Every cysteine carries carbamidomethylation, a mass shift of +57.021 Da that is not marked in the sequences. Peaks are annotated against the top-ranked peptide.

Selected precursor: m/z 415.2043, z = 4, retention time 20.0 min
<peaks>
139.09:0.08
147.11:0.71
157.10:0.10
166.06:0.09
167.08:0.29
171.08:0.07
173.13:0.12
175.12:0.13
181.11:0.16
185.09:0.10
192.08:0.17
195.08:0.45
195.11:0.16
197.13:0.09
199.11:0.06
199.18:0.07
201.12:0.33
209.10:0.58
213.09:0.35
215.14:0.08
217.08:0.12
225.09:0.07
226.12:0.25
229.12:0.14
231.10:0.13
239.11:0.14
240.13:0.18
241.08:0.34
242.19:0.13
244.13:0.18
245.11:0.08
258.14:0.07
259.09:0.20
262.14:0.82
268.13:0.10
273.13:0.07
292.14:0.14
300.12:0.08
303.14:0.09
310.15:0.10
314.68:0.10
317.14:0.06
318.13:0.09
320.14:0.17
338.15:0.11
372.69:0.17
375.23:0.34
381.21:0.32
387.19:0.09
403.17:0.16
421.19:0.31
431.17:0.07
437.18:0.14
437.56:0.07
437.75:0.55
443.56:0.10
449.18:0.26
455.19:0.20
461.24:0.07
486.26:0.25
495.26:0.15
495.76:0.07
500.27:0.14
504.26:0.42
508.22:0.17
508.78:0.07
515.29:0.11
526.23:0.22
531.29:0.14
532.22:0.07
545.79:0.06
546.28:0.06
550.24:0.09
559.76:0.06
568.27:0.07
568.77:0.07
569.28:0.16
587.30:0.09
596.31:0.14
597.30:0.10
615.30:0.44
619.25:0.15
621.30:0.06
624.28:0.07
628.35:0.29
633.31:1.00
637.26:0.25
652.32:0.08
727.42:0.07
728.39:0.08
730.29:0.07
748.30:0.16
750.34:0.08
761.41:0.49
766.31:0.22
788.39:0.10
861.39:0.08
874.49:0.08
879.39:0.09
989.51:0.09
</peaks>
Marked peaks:
mz,ion
147.11,y1
181.11,internal AH-CO
201.12,internal DL-CO
209.10,internal AH
217.08,internal TD
225.09,b4-H2O 2+
229.12,internal DL
231.10,a2
239.11,internal HT
240.13,internal KE-H2O
241.08,b2-H2O
242.19,internal LK
244.13,y2-H2O
245.11,y2-NH3
258.14,internal KE
259.09,b2
262.14,y2
292.14,internal AHT-H2O
300.12,internal TTD-H2O
310.15,internal AHT
318.13,internal TTD
320.14,internal EAH-H2O
338.15,internal EAH
372.69,y6-NH3 2+
375.23,y3
381.21,y6 2+
387.19,internal KEE
437.75,y7 2+
443.56,y11 3+
449.18,b4-H2O
455.19,internal HTTD
486.26,y4-H2O
495.26,y8 2+
500.27,internal LKEE
504.26,y4
545.79,y9 2+
568.77,b10-H2O 2+
587.30,y10-H2O 2+
596.31,y10 2+
615.30,y5-H2O
633.31,y5
761.41,y6
766.31,b7-H2O
874.49,y7
879.39,b8-H2O
989.51,y8
Match: EEAHTTDLKEEIDK [almost certain]
Modifications: none | Chemical formula: C69H112N18O29 | Monoisotopic mass: 1656.7843 Da | Share of listed intensity explained: 61% | Bond coverage: 12 of 13 | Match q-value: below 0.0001 | Protein match: Cortactin-binding protein 2 (Cttnbp2, B9EJA2) | Protein positions: 247-260 | Order not fixed by the main ion series: none

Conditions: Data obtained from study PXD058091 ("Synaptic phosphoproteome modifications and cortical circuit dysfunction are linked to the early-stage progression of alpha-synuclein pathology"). The sample originates from Mus musculus. Sample conditions: strain: C57; material: sensorimotor cortex homogenate; treatment: alpha-synuclein preformed fibrils; time: 3 months post-injection; extract: phosphopeptide enrichment (PolyMAC). Proteolysis: trypsin. Acquisition: HCD on Orbitrap Fusion Lumos.